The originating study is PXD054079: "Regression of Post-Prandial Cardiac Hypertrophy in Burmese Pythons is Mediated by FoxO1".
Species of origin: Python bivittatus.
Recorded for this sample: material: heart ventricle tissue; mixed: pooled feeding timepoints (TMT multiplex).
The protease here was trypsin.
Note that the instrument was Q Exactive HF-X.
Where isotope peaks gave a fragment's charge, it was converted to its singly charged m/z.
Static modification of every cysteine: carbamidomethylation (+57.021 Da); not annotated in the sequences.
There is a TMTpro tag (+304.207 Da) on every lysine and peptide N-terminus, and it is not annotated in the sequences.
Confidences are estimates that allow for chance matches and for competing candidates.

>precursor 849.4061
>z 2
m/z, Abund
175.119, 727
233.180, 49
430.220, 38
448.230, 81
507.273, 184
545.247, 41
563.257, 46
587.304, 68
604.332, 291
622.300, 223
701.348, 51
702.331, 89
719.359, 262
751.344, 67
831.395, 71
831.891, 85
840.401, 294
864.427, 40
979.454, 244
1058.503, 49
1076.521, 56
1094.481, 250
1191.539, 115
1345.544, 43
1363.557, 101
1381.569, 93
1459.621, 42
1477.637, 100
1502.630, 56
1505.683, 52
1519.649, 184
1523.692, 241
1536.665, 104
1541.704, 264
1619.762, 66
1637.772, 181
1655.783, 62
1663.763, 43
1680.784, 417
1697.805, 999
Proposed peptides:
  SDDELDDWSRR [confident]
Monoisotopic mass: 1696.7977 Da; Share of listed intensity explained: 68%; Backbone bonds with an ion: 7 of 10; Neutral mass: 1696.798 Da
Peak labels: prec (1697.805), y1 (175.119), prec-H2O^2 (840.401), y4 (604.332), y5 (719.359), b7 (1094.481), b6 (979.454), b10 (1523.692), b3 (622.300), b2 (507.273), y9 (1191.539), y5-NH3 (702.331), y4-NH3 (587.304), b4 (751.344), y8 (1076.521), b10-H2O (1505.683), y5-H2O (701.348), y8-H2O (1058.503), int. DWSR (545.247), b5 (864.427), int. WSR (430.220)